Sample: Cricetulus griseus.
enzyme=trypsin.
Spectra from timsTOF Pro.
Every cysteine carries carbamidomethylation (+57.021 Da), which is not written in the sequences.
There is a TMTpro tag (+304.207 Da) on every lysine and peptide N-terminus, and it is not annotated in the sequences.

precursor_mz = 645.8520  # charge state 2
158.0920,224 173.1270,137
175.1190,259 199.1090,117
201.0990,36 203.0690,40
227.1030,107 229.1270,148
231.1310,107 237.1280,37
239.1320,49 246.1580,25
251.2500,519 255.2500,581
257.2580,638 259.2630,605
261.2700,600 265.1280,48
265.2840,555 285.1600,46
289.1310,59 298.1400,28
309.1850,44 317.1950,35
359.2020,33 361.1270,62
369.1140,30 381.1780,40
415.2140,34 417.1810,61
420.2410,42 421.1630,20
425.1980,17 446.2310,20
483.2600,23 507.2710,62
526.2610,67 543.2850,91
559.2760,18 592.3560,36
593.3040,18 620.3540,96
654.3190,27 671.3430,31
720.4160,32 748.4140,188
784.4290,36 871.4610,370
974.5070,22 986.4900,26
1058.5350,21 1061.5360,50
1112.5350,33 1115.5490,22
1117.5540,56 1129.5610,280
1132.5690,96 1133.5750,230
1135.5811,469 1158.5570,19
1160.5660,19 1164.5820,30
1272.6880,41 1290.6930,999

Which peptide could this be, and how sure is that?
DSLQPEAAR (confidence 0.99)

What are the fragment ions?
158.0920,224 [y1-NH3+] 173.1270,137 [n/a]
175.1190,259 [y1+] 199.1090,117 [n/a]
201.0990,36 [n/a] 203.0690,40 [n/a]
227.1030,107 [n/a] 229.1270,148 [y2-NH3+]
231.1310,107 [n/a] 237.1280,37 [n/a]
239.1320,49 [n/a] 246.1580,25 [y2+]
251.2500,519 [n/a] 255.2500,581 [n/a]
257.2580,638 [n/a] 259.2630,605 [n/a]
261.2700,600 [n/a] 265.1280,48 [n/a]
265.2840,555 [n/a] 285.1600,46 [n/a]
289.1310,59 [n/a] 298.1400,28 [n/a]
309.1850,44 [n/a] 317.1950,35 [y3+]
359.2020,33 [n/a] 361.1270,62 [n/a]
369.1140,30 [n/a] 381.1780,40 [n/a]
415.2140,34 [n/a] 417.1810,61 [n/a]
420.2410,42 [b1+] 421.1630,20 [n/a]
425.1980,17 [n/a] 446.2310,20 [y4+]
483.2600,23 [n/a] 507.2710,62 [b2+]
526.2610,67 [y5-NH3+] 543.2850,91 [y5+]
559.2760,18 [n/a] 592.3560,36 [a3+]
593.3040,18 [n/a] 620.3540,96 [b3+]
654.3190,27 [y6-NH3+] 671.3430,31 [y6+]
720.4160,32 [a4+] 748.4140,188 [b4+]
784.4290,36 [y7+] 871.4610,370 [y8+]
974.5070,22 [b6+] 986.4900,26 [n/a]
1058.5350,21 [n/a] 1061.5360,50 [n/a]
1112.5350,33 [n/a] 1115.5490,22 [n/a]
1117.5540,56 [n/a] 1129.5610,280 [n/a]
1132.5690,96 [n/a] 1133.5750,230 [n/a]
1135.5811,469 [n/a] 1158.5570,19 [n/a]
1160.5660,19 [n/a] 1164.5820,30 [n/a]
1272.6880,41 [n/a] 1290.6930,999 [precursor+]

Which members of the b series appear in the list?
b1, b2, b3, b4 and b6.

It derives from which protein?
Thimet oligopeptidase (Thop1, A0A9J7JTR1), residues 132 to 140; number of other genes with the same peptide: 1.